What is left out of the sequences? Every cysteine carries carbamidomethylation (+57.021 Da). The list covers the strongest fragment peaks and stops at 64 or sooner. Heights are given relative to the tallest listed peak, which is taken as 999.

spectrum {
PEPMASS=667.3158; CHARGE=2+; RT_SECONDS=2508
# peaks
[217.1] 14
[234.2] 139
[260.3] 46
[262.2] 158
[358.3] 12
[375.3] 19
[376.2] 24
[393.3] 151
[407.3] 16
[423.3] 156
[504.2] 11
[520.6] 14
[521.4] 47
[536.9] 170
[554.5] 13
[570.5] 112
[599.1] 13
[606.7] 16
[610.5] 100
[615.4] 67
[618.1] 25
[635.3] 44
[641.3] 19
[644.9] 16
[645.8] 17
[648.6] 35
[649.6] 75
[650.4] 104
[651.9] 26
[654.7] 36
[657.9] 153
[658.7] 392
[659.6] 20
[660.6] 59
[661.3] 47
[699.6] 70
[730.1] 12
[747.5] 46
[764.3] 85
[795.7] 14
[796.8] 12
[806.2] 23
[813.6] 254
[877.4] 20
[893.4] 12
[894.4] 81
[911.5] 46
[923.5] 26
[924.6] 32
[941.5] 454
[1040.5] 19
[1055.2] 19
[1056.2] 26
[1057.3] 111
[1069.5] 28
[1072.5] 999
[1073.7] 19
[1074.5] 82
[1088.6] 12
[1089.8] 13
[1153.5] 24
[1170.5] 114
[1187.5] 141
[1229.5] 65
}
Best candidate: NFMQNEFYLK, probability 99%
Modified residues: none | Theoretical neutral mass: 1332.6173 Da | Share of listed intensity explained: 78% | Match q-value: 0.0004 | Precursor neutral mass: 1332.617 Da | Order not fixed by the main ion series: none
Peak assignments:
| m/z | ion |
|---|---|
| 260.3 | y2 |
| 423.3 | y3 |
| 570.5 | y4 |
| 699.6 | y5 |
| 813.6 | y6 |
| 941.5 | y7 |
| 1072.5 | y8 |
| 536.9 | y8++ |
| 610.5 | y9++ |
| 262.2 | b2 |
| 393.3 | b3 |
| 521.4 | b4 |
| 635.3 | b5 |
| 764.3 | b6 |
| 911.5 | b7 |
| 1074.5 | b8 |
| 1187.5 | b9 |
| 923.5 | y7-H2O |
| 924.6 | y7-NH3 |
| 376.2 | b3-NH3 |
| 747.5 | b6-NH3 |
| 894.4 | b7-NH3 |
| 1057.3 | b8-NH3 |
| 1170.5 | b9-NH3 |
| 234.2 | a2 |
| 658.7 | prec-H2O++ |
| 1073.7 | y8 isotope |

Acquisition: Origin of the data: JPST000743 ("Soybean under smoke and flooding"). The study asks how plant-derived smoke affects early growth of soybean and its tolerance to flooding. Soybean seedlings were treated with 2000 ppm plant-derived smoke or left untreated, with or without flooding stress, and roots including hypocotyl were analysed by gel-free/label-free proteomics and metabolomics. The sample: organism: Glycine max. Cleaved with trypsin. The instrument was LTQ Orbitrap. Fragment masses are of low resolution, good to about 0.5 m/z.